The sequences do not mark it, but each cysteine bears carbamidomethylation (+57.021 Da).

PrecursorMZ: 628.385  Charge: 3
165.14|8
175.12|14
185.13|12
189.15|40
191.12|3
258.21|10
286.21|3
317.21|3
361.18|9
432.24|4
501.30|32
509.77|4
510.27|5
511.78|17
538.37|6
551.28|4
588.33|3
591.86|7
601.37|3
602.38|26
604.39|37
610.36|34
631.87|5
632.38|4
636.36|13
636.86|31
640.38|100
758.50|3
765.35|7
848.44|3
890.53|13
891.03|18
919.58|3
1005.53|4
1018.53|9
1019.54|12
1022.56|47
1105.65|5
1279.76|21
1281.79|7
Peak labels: 175.12: y(1); 258.21: internal-PK[Dimethyl:2H(4)]; 361.18: y(3); 501.30: internal-PK[Dimethyl:2H(4)]QD; 511.78: y(8) 2+; 591.86: y(9) 2+; 604.39: b(5); 631.87: y(10)-NH3 2+; 640.38: y(10) 2+; 758.50: internal-PK[Dimethyl:2H(4)]QDPK[Dimethyl:2H(4)]; 765.35: y(6); 890.53: y(14) 2+; 891.03: y(14) 2+ isotope; 1005.53: y(8)-NH3; 1022.56: y(8); 1279.76: y(10)
First choice: [Dimethyl:2H(4)]-APK[Dimethyl:2H(4)]QDPK[Dimethyl:2H(4)]PK[Dimethyl:2H(4)]FQEGER (0.90)
Modified residues: a deuterated dimethyl label on the N-terminus, a deuterated dimethyl label on K3, a deuterated dimethyl label on K7 and a deuterated dimethyl label on K9
Molecular formula: C85H123[2H]16N23O24
Calculated mass: 1882.1368 Da
Intensity explained: 58%
Bond coverage: 7 of 14
Source protein: Mortality factor 4-like protein 1 (Morf4l1, P60762)
Position in protein: 2-16
Neutral mass: 1882.133 Da
Order taken from the database: P2-D5, P8-K9, F10-E12, G13-E14

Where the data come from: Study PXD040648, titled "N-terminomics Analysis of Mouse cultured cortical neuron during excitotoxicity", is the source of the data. Sampled organism(s): Mus musculus. Experimental condition: strain: C57BL/6; material: primary cortical neurons (embryonic, 7 days in vitro); medium: neurobasal medium with B27; extract: N-terminal peptide enrichment (TAILS); fraction: fraction 2. The peptides result from digestion with trypsin. Setup: LTQ Orbitrap, HCD.